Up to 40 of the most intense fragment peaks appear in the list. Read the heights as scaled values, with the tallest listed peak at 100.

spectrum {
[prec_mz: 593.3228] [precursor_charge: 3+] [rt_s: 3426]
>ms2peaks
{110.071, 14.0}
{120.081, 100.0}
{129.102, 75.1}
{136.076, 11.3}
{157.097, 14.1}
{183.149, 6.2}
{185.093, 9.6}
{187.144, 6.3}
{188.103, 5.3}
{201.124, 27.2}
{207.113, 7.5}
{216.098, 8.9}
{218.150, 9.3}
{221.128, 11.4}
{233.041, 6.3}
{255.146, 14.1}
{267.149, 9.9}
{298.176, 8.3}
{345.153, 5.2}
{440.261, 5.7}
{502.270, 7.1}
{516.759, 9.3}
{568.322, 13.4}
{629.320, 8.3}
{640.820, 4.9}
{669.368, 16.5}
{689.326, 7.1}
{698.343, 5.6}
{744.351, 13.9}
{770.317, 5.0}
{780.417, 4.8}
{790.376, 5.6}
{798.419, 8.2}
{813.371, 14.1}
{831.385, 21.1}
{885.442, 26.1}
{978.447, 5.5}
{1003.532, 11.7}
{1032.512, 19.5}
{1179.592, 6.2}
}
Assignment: SPLLKYSAKDYFFKA
Confidence: 0.90
Modified residues: none
Elemental formula: C87H128N18O22
Monoisotopic mass: 1776.9451 Da
Bond coverage: 4 of 14
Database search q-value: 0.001
From protein: Alpha-soluble NSF attachment protein (NAPA, P54920)
Neutral mass: 1776.947 Da
Annotation: 120.081: immonium F, 136.076: immonium Y, 157.097: a2, 185.093: b2, 201.124: y2-NH3, 218.150: y2, 298.176: b3, 790.376: y6

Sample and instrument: Species in the dataset: Escherichia coli and Homo sapiens. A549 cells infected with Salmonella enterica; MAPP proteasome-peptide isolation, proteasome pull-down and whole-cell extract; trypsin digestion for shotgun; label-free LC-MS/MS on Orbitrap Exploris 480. Experimental condition: strain: A549; material: cells. Keep in mind that nobody digested this sample with a protease before measuring it. The mass spectrometer used was Orbitrap Exploris 480, with HCD as the fragmentation method.